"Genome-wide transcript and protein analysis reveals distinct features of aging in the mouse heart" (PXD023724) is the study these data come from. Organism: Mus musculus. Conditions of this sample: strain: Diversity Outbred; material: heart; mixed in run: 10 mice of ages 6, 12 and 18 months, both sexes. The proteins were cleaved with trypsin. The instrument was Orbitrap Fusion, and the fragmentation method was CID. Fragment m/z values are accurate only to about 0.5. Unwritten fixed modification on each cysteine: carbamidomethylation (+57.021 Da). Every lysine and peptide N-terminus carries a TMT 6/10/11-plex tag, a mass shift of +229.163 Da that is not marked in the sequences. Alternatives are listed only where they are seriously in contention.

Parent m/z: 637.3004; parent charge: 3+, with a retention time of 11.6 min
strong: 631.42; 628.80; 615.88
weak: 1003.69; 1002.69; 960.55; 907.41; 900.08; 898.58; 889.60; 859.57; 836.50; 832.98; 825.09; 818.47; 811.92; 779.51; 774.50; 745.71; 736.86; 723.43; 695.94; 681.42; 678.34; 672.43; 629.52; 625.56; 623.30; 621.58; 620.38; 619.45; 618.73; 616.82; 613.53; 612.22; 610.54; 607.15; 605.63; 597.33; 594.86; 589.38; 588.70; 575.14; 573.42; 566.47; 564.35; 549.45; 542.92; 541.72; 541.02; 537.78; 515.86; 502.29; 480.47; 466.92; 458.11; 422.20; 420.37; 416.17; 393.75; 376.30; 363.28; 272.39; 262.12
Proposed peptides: {"GEGETASAAAGTEEGTSR": "very strong"}
Mods: only the fixed ones
Share of listed intensity explained: 27%
Bonds covered: 8 of 17
Source protein: Prolyl 3-hydroxylase OGFOD1 (Ogfod1, Q3U0K8)
Species: Mus musculus
Precursor neutral mass: 1908.879 Da
What each peak is:
363.28 y3
420.37 y4
466.92 b8 2+
502.29 b9 2+
537.78 b10 2+
549.45 y5
566.47 b11 2+
631.42 p-H2O 3+
678.34 y6
681.42 b13 2+
779.51 y7
818.47 y8-H2O
836.50 y8
960.55 y10-H2O
1003.69 b9